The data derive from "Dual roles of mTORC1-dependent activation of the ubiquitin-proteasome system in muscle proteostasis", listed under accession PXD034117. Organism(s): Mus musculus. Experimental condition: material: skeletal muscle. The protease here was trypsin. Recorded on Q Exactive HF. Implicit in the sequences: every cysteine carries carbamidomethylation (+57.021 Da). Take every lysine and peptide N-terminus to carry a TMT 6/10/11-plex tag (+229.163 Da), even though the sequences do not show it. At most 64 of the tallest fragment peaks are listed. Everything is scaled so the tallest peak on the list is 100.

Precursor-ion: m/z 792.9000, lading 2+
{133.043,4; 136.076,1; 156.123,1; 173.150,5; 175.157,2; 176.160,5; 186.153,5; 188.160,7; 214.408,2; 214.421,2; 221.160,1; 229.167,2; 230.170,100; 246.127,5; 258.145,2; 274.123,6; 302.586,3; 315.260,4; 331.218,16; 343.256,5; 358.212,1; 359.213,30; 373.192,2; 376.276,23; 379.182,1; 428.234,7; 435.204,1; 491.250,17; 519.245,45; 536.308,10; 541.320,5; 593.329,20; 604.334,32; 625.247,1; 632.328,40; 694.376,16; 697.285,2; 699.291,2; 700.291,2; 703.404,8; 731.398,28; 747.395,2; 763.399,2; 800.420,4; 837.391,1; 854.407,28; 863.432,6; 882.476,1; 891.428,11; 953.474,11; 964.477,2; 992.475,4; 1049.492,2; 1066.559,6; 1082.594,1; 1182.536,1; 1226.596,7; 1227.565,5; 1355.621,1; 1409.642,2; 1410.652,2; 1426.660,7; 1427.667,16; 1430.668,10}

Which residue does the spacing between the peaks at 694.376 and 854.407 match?
The gap comes to 160.031. The residue that fits is cysteine (C) with carbamidomethylation, residue mass 160.031.

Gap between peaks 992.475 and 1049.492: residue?
Gap 57.017: glycine (G), residue mass 57.021.

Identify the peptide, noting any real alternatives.
ECLVCTGCK 0.90

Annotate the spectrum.
376.276  y1 +K
536.308  y2 +C
593.329  y3 +G
694.376  y4 +T
854.407  y5 +C
953.474  y6 +V
1066.559  y7 +L
1226.596  y8 +C
359.213  b1 +E
519.245  b2 +C
632.328  b3 +L
731.398  b4 +V
891.428  b5 +C
992.475  b6 +T
1049.492  b7 +G
331.218  a1
491.250  a2
604.334  a3
703.404  a4
863.432  a5
964.477  a6
246.127  int CL-CO
274.123  int CL
373.192  int CLV
133.043  C(cam) immonium
230.170  tag ion

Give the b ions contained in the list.
b1, b2, b3, b4, b5, b6 and b7.

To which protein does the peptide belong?
Four and a half LIM domains protein 3 (Fhl3, Q9R059), residues 184 to 192.